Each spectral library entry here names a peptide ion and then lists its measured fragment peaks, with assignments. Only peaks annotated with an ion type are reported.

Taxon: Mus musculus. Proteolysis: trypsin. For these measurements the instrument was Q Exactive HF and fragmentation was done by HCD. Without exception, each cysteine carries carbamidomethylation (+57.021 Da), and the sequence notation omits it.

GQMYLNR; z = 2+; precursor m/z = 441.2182
84.045|0.15 = Q-NH3 immonium
86.097|0.41 = L/I immonium
101.071|0.05 = Q immonium
104.053|0.05 = M immonium
136.075|0.26 = Y immonium
169.061|0.57 = b2-NH3
175.119|0.35 = y1
186.087|1.00 = b2
272.136|0.07 = y2-NH3
289.162|0.23 = y2
385.216|0.06 = y3-NH3
402.246|0.58 = y3
565.308|0.77 = y4
696.348|0.53 = y5
P(correct): 0.99